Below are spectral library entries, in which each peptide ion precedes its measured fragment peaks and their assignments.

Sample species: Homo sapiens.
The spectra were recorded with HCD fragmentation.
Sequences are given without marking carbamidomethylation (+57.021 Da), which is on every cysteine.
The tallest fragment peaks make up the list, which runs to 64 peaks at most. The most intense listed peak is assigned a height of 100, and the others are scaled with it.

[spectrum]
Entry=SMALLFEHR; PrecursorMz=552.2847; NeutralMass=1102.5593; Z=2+
mz, int, assignment
110.072, 4.7, imm. H
120.081, 6.1, imm. F
129.102, 5.0, 
136.075, 8.9, 
138.113, 2.7, 
139.674, 2.5, 
143.081, 92.6, 
143.117, 2.9, 
145.097, 3.1, 
157.133, 9.6, internal AL-CO
158.092, 2.7, y1-NH3
171.149, 3.6, 
175.119, 37.1, y1
185.128, 9.9, internal AL
185.164, 20.8, 
191.084, 79.9, a2
199.179, 6.9, 
213.159, 7.9, 
219.059, 6.1, 
219.079, 98.6, b2
245.095, 5.4, 
249.098, 3.7, 
252.144, 4.8, 
285.332, 3.6, 
290.116, 85.2, b3
292.113, 4.3, 
294.167, 4.5, y2-H2O
295.151, 7.5, y2-NH3
302.378, 4.0, 
305.880, 3.9, 
312.177, 75.2, y2
316.166, 4.0, internal MAL
351.188, 9.3, y5++
375.204, 8.9, a4
385.189, 6.8, b4-H2O
403.200, 8.8, b4
441.219, 19.6, y3
588.285, 100.0, y4
614.138, 5.3, 
648.328, 6.2, 
684.344, 5.0, y5-NH3
701.372, 92.3, y5
814.452, 49.6, y6
885.491, 86.7, y7
Posterior probability: 99%